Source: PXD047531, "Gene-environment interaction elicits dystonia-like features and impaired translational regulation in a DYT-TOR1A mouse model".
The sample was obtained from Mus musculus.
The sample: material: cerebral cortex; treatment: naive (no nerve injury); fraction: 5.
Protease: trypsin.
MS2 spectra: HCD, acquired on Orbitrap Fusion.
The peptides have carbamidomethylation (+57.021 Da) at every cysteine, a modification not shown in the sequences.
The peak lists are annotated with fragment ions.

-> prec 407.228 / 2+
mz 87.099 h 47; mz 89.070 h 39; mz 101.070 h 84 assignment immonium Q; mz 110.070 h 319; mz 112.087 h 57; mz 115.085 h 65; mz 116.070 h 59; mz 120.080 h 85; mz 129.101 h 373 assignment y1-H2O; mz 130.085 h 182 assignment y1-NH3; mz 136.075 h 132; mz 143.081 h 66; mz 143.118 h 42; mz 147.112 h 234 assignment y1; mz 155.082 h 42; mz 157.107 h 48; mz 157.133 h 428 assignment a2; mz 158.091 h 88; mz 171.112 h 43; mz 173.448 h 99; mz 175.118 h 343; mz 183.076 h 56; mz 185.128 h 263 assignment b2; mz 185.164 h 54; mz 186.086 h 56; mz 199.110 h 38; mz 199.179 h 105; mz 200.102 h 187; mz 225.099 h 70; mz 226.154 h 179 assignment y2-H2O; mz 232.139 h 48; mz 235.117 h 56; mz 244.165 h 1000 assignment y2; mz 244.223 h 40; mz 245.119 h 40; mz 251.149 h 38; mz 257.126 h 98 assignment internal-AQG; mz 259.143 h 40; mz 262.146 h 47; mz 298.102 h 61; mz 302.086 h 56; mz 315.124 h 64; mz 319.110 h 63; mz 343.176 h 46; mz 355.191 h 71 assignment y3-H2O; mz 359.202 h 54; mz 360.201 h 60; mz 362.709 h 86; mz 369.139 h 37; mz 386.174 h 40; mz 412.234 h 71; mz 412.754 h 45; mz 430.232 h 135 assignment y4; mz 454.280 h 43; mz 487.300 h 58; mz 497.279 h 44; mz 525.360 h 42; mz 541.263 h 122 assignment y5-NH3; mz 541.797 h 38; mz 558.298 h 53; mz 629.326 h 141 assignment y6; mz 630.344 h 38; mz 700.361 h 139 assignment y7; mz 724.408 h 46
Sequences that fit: {"LAAQGEPK": "99%"}
Mods: none
Elemental formula: C35H60N10O12
Calculated mass: 812.4392 Da
Bond coverage: 5 of 7
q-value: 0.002
From protein: Mitochondrial thiamine pyrophosphate carrier (Slc25a19, Q9DAM5)
Measured neutral mass: 812.441 Da
Order not shown by the fragments: A3-Q4, G5-E6